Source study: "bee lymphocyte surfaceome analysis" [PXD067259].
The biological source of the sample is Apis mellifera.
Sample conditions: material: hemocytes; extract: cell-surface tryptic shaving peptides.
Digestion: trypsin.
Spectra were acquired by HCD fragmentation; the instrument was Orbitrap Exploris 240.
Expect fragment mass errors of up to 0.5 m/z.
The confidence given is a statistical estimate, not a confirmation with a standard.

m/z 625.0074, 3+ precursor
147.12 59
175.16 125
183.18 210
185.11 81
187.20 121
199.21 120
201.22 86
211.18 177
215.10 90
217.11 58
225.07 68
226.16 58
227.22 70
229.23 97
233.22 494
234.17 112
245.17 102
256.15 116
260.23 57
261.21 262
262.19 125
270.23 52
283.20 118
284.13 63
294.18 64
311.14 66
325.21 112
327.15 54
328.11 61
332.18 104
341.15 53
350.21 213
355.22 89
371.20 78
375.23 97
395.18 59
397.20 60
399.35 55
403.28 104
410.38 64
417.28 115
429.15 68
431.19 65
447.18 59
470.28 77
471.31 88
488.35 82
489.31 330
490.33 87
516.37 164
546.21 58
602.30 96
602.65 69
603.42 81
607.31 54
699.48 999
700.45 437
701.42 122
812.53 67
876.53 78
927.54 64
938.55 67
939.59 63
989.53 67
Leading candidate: FIVGVVDSEDIPLNLSR (prob. 99%)
Modified residues: none; Molecular formula: C84H137N21O27; Theoretical neutral mass: 1871.9993 Da; Matched intensity: 53%; Cleavages seen: 11 of 16; Organism: Apis mellifera; Measured neutral mass: 1872.000 Da; Order not shown by the fragments: F1-I2, V3-G4, V6-E9
Peaks accounted for:
m/z 175.16: y1
m/z 233.22: a2
m/z 245.17: y2-NH3 or y4²⁺
m/z 261.21: b2
m/z 262.19: y2
m/z 332.18: a3
m/z 350.21: y6²⁺
m/z 375.23: y3
m/z 399.35: b4-H2O
m/z 417.28: b4
m/z 471.31: y4-H2O
m/z 488.35: a5
m/z 489.31: y4
m/z 490.33: y4 M+1
m/z 516.37: b5
m/z 602.30: y5
m/z 699.48: y6
m/z 700.45: y6 M+1
m/z 812.53: y7
m/z 927.54: y8